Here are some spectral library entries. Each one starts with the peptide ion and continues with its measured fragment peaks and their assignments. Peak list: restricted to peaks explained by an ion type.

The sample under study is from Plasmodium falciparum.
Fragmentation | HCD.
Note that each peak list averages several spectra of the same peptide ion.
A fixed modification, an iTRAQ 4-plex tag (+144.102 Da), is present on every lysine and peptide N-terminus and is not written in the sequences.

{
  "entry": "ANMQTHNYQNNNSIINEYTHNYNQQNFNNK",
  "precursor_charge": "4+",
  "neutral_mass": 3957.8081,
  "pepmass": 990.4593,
  "mass_to_charge": [110.072, 136.076, 145.110, 184.073, 202.083, 216.147, 226.083, 228.136, 229.094, 239.115, 244.094, 252.110, 291.216, 330.191, 405.260, 414.203, 433.238, 461.232, 471.225, 519.304, 552.758, 589.292, 616.786, 648.371, 666.373, 672.330, 673.810, 690.340, 730.831, 780.417, 787.852, 822.364, 822.861, 827.400, 831.368, 891.454, 908.479, 941.442, 1150.580, 1313.646],
  "rel": [100, 37, 43, 11, 13, 10, 12, 12, 21, 14, 19, 24, 96, 18, 40, 38, 14, 24, 92, 34, 31, 51, 17, 18, 22, 31, 10, 36, 9, 24, 10, 14, 21, 12, 12, 11, 13, 17, 13, 10],
  "assignment": ["imm(H)", "imm(Y)", "whole tag", "int NS-H2O", "int NS", "b1", "int NE-H2O", "int IN", "int NN", "int TH", "int NE", "int HN", "y1", "b2", "y2", "b6(2+)", "a3", "b3", "b7(2+)", "y3", "b8(2+)", "b4", "b9(2+)", "y4-H2O", "y4", "b5-H2O", "b10(2+)", "b5", "b11(2+)", "y5", "b12(2+)", "b13-H2O(2+)", "b13-NH3(2+)", "b6", "b13(2+)", "y6-NH3", "y6", "b7", "y8", "y9"]
}
Estimated probability: 99%

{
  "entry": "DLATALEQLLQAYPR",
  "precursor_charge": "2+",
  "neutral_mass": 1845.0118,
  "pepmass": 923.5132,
  "mass_to_charge": [136.076, 145.109, 175.119, 199.181, 215.139, 227.176, 243.134, 255.146, 260.136, 272.173, 345.226, 373.221, 416.263, 435.235, 444.259, 506.274, 527.295, 545.305, 598.333, 616.343, 634.332, 729.425, 747.417, 858.470, 860.502, 914.510, 971.532, 986.527, 988.560, 1099.609, 1117.599, 1212.699, 1230.687, 1301.723, 1402.773, 1473.808, 1586.887],
  "rel": [80, 19, 18, 12, 20, 10, 12, 22, 100, 40, 22, 81, 17, 24, 100, 34, 79, 40, 58, 62, 37, 35, 35, 31, 31, 19, 10, 23, 56, 18, 75, 9, 70, 61, 50, 27, 12],
  "assignment": ["imm(Y)", "whole tag", "y1", "int LL-CO", "int LE-CO", "int LL", "int LE", "y2-NH3", "b1", "y2", "a2", "b2", "a3", "y3", "b3", "y4", "b4-H2O", "b4", "b5-H2O", "b5", "y5", "b6", "y6", "b7", "y7", "prec-H2O(2+)", "y8-NH3", "b8", "y8", "b9", "y9", "b10", "y10", "y11", "y12", "y13", "y14"]
}
Estimated probability: 99%

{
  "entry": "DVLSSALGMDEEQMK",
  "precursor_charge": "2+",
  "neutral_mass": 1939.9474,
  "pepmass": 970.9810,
  "mass_to_charge": [145.109, 260.135, 291.214, 331.208, 359.204, 422.254, 444.293, 472.288, 531.324, 532.301, 533.286, 541.309, 550.311, 559.323, 628.342, 646.352, 661.343, 679.354, 699.378, 717.388, 808.397, 830.472, 887.496, 923.424, 1054.463, 1111.487, 1224.565],
  "rel": [17, 78, 65, 28, 89, 59, 43, 100, 8, 13, 32, 55, 35, 36, 54, 24, 11, 33, 96, 38, 44, 29, 16, 25, 16, 62, 29],
  "assignment": ["whole tag", "b1", "y1", "a2", "b2", "y2", "a3", "b3", "a4", "y3-H2O", "y3-NH3", "b4-H2O", "y3", "b4", "b5-H2O", "b5", "y4-H2O", "y4", "b6-H2O", "b6", "y5", "b7", "b8", "y6", "y7", "y8", "y9"]
}
Estimated probability: 99%